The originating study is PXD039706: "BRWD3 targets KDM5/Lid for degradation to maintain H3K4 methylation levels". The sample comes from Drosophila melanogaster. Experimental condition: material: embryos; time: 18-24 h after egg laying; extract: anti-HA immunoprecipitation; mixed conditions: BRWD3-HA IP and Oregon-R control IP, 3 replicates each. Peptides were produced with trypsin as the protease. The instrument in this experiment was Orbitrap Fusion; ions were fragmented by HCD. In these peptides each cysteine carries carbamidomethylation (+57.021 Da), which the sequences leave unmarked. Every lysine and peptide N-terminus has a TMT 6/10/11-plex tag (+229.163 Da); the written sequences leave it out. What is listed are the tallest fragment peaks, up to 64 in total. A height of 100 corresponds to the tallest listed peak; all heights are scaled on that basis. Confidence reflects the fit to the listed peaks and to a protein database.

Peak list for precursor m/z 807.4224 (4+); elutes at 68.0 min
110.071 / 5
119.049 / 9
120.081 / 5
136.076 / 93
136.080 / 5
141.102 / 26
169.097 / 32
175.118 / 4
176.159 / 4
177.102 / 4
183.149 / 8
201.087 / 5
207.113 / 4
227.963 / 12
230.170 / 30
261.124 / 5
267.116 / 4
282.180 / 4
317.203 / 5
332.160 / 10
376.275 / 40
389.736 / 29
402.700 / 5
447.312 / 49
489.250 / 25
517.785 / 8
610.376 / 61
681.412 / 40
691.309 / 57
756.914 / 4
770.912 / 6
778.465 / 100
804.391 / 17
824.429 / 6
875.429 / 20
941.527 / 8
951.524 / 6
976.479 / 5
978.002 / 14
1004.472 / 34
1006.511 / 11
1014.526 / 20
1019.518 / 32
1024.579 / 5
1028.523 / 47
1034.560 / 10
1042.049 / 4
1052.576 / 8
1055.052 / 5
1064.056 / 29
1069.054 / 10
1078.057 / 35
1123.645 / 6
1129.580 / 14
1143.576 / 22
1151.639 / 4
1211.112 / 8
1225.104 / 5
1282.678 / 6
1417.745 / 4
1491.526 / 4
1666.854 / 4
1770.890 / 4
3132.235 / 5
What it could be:
- SGDSDLAEPIAVRPTSETVMYPAYAK (prob. 99%)
Modified residues: only the fixed ones; Elemental formula: C137[13C]8H230N32[15N]2O46S; Theoretical neutral mass: 3225.6633 Da; Backbone bonds with an ion: 16 of 25
Peak annotations:
ion	m/z
y1	376.275
y2	447.312
y3	610.376
y4	681.412
y5	778.465
y5++	389.736
y6	941.527
b1	317.203
b3	489.250
b5	691.309
b6	804.391
b7	875.429
b8	1004.472
b13++	770.912
b17++	978.002
b18++	1028.523
b19++	1078.057
b20++	1143.576
b21++	1225.104
b18-H2O++	1019.518
b19-H2O++	1069.054
a8	976.479
internal PA-CO	141.102
internal PA	169.097
internal AE	201.087
internal YP	261.124
internal PIA	282.180
internal YPA	332.160
imm Y	136.076
whole tag	230.170